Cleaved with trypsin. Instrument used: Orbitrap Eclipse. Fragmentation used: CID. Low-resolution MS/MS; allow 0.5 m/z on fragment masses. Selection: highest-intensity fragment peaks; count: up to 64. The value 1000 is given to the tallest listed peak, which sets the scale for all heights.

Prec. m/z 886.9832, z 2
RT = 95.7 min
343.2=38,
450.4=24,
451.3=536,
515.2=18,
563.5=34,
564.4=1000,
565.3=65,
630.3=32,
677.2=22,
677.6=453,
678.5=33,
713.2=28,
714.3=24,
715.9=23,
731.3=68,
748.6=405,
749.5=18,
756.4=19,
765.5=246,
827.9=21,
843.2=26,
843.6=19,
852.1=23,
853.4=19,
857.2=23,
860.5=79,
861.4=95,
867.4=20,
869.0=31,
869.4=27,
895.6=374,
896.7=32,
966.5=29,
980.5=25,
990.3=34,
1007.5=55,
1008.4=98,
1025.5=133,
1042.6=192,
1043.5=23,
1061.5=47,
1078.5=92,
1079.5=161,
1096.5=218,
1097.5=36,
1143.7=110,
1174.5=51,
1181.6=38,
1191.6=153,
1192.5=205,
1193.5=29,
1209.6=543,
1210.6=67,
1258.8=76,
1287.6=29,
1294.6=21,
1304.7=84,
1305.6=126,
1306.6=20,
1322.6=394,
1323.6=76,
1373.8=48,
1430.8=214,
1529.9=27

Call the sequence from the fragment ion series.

The precursor is at m/z 886.9832, its charge is 2+, and its neutral mass is 1771.952 Da.

For the y series, read from the C-terminus and start from water plus a proton (19.018):
y1 451.3: +432.3 = K(+304.21)
y2 564.4: +113.1 = L/I
y3 677.6: +113.2 = L/I
y4 748.6: +71.0 = A
y5 895.6: +147.0 = F
y6 1042.6: +147.0 = F
y7 1143.7: +101.1 = T
y8 1258.8: +115.1 = D
y9 1373.8: +115.0 = D
y10 1430.8: +57.0 = G
y11 1529.9: +99.1 = V
Last y ion to whole peptide (MH+): 243.1 = a gap (could be D + Q, or E + N, or G + W, or R + S, in either order)

Take a proton (1.007) as the start and read the b series from the N-terminus:
b? 343.2: +342.2 = a gap (could be R + W, in either order)
b? 515.2: +172.0 = a gap (could be A + T, or D + G, in either order)
b? 630.3: +115.1 = D
b? 731.3: +101.0 = T
b? 1025.5: +294.2 = a gap (could be F + F, or F + M(+15.99), or M + Y, or M(+15.99) + M(+15.99), in either order)
b? 1096.5: +71.0 = A
b? 1209.6: +113.1 = L/I
b? 1322.6: +113.0 = L/I
Final b -> MH+ less water: 432.3 = K(+304.21)

Together the steps give <gap 243.1>VGDDTFFALLK(+304.21), with each open stretch written as its mass. Mass does not tell L from I, so L stands for either.

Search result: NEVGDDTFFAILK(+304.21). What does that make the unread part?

243.1 Da is NE, whose residues add up to 243.086.
Whole peptide: calculated 1771.932 Da, measured 1771.952.

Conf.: 90%
Marked peaks: 343.2 -> b3, 451.3 -> y1, 515.2 -> b5, 564.4 -> y2, 565.3 -> y2 M+1, 630.3 -> b6, 677.6 -> y3, 678.5 -> y3 M+1, 713.2 -> b7-H2O, 715.9 -> y10++, 731.3 -> b7, 748.6 -> y4, 749.5 -> y4 M+1, 765.5 -> y11++, 860.5 -> b8-H2O, 861.4 -> b8-NH3, 895.6 -> y5, 896.7 -> y5 M+1, 1007.5 -> b9-H2O, 1008.4 -> b9-NH3, 1025.5 -> b9, 1042.6 -> y6, 1043.5 -> y6 M+1, 1078.5 -> b10-H2O, 1079.5 -> b10-NH3, 1096.5 -> b10, 1097.5 -> b10 M+1, 1143.7 -> y7, 1181.6 -> a11, 1191.6 -> b11-H2O, 1192.5 -> b11-NH3, 1193.5 -> b11-NH3 M+1, 1209.6 -> b11, 1210.6 -> b11 M+1, 1258.8 -> y8, 1294.6 -> a12, 1304.7 -> b12-H2O, 1305.6 -> b12-NH3, 1306.6 -> b12-NH3 M+1, 1322.6 -> b12, 1323.6 -> b12 M+1, 1373.8 -> y9, 1430.8 -> y10, 1529.9 -> y11